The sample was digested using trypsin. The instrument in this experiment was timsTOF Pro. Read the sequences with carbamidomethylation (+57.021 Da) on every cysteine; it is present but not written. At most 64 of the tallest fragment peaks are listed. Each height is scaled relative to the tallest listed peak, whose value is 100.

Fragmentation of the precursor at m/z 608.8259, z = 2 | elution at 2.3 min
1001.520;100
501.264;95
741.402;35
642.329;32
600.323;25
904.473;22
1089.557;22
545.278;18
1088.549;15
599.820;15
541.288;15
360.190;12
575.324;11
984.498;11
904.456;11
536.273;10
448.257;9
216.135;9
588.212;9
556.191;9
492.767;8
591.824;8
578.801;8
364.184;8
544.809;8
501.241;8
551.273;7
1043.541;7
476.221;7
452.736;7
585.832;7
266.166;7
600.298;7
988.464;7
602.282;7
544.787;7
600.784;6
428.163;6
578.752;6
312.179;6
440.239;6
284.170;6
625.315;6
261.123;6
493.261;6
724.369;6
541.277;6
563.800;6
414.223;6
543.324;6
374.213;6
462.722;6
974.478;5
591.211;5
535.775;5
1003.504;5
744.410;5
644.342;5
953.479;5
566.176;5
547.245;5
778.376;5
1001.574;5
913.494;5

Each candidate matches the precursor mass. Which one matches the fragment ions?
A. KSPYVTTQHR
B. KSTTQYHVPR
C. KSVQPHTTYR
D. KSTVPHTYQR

KSPYVTTQHR, labeled A. b and y ions with a match: 13 for A, 5 for B, 6 for C and 5 for D.

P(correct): 99%
Peak labels: 312.179 is y2 | 440.239 is y3 | 541.288 is y4 | 642.329 is y5 | 741.402 is y6 | 904.456 is y7 | 452.736 is y7^2+ | 1001.520 is y8 | 501.264 is y8^2+ | 1088.549 is y9 | 544.787 is y9^2+ | 216.135 is b2 | 575.324 is b5 | 625.315 is y5-17 | 724.369 is y6-17 | 984.498 is y8-17 | 535.775 is y9-18^2+ | 536.273 is y9-17^2+ | 599.820 is parent-18^2+ | 600.323 is parent-17^2+ | 261.123 is int(PY) | 360.190 is int(PYV)